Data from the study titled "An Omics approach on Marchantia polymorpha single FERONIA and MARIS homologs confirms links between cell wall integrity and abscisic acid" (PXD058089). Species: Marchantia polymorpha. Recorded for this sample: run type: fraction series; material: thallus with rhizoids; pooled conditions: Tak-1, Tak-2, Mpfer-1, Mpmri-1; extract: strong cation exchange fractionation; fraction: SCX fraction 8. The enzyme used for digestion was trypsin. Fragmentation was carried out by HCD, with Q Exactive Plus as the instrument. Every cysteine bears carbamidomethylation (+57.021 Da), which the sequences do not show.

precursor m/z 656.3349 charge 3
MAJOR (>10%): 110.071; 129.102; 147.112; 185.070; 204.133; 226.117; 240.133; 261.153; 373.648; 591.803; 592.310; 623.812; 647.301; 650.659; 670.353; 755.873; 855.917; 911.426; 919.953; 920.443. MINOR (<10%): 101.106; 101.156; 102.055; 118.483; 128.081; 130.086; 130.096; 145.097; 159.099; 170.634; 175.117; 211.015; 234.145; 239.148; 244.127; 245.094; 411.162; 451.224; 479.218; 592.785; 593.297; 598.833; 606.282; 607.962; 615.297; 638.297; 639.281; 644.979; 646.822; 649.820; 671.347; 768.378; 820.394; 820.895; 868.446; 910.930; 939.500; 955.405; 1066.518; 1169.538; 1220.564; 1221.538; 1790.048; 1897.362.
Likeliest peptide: KQAENSSRPEGLPPSQGGK 99%
Mods: none; Monoisotopic mass: 1965.9868 Da; Precursor error: -2.0 ppm; Intensity explained: 52%; Backbone bonds with an ion: 10 of 18; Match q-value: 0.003; Taxon: Marchantia polymorpha; Precursor neutral mass: 1965.983 Da; Residues whose order the peaks leave open: N5-R8, P9-G11, P13-Q16
What each peak is: y1 at 147.112, y2 at 204.133, y3 at 261.153, y7 at 670.353, y15^2 at 755.873, y16^2 at 820.394, y17^2 at 855.917, y18^2 at 919.953, b8^2 at 451.224, b11^2 at 592.785, b18^2 at 910.930, y1-18 at 129.102, y1-17 at 130.086, y3-17 at 244.127, y13-17^2 at 646.822, y18-17^2 at 911.426, b2-18 at 239.148, b2-17 at 240.133, a1 at 101.106, prec-17^3 at 650.659, immonium E at 102.055, y16^2 M+1 at 820.895